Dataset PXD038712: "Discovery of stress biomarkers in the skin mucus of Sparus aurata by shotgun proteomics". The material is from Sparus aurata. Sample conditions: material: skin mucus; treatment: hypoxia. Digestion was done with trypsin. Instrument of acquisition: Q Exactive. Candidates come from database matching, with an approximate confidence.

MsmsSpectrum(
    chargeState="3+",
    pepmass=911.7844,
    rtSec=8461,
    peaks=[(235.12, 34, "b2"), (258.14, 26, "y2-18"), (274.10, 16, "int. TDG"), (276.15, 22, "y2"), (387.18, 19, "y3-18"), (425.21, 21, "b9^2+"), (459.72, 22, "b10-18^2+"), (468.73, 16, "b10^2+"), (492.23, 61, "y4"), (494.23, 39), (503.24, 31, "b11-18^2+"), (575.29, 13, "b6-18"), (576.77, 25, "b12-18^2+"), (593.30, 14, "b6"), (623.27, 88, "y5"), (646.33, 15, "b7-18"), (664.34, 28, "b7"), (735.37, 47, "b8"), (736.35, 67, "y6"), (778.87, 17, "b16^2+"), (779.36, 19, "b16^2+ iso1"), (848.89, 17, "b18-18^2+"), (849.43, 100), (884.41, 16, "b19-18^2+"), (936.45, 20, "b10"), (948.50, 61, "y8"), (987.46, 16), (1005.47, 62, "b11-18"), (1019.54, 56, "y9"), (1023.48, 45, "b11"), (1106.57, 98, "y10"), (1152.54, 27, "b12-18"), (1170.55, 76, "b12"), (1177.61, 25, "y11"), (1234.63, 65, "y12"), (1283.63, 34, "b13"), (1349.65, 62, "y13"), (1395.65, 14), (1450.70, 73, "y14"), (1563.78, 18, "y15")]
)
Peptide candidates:
1. PHGTVTAANSSFLTDGASAVLIMSEEK, probability 0.98
Modified residues: none
Theoretical neutral mass: 2732.3327 Da
Backbone bonds with an ion: 19 of 26
Measured neutral mass: 2732.331 Da
Order not fixed by the main ion series: P1-H2, G3-T6, V20-L21, S24-E25, E26-K27